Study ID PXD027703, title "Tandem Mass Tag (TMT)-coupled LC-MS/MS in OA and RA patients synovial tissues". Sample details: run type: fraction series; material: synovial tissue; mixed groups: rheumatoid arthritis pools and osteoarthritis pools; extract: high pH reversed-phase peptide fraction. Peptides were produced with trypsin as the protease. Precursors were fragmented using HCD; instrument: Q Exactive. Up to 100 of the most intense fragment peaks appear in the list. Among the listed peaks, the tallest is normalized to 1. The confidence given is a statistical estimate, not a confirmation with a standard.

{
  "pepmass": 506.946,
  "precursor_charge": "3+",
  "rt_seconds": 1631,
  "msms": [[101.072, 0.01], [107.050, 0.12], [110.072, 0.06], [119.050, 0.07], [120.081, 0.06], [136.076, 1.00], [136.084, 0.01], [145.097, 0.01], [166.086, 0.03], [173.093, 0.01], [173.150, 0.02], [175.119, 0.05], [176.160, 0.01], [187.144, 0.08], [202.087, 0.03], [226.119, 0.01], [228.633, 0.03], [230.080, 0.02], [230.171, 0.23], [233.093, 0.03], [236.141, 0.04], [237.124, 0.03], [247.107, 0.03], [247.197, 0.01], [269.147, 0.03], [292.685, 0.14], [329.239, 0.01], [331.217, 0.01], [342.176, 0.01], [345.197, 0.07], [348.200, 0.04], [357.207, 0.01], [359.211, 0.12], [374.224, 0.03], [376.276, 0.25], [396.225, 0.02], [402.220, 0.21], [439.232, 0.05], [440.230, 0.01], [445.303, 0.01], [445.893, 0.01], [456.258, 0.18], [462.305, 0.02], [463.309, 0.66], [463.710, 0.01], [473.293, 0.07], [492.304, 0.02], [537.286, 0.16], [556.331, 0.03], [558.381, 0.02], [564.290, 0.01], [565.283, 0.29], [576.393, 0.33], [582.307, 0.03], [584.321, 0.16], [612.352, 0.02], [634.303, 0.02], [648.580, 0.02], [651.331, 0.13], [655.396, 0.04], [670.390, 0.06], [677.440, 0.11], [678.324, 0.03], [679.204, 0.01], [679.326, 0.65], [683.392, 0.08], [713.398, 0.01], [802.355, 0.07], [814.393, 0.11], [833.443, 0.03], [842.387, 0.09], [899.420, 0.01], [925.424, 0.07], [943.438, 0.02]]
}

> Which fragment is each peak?
376.276 [y1+], 463.309 [y2+], 576.393 [y3+], 677.440 [y4+], 345.197 [b1+], 402.220 [b2+], 565.283 [b3+], 679.326 [b4+], 842.387 [b5+], 943.438 [b6+], 445.303 [y2-H2O+], 558.381 [y3-H2O+], 925.424 [b6-H2O+], 374.224 [a2+], 537.286 [a3+], 651.331 [a4+], 814.393 [a5+], 136.076 [imm. Y], 230.171 [intact tag]

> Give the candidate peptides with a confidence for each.
[+229.1629]-DGYNYTLSK[+229.1629] 99%

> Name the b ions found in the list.
b1, b2, b3, b4, b5 and b6.

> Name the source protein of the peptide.
Protein S100-A11 (S100A11, P31949), residues 28 to 36.

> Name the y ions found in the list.
y1, y2, y3 and y4.

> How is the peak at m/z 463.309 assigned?
The identity of the m/z 463.309 peak is y2+: the last 2 residues (SK), charge 1+.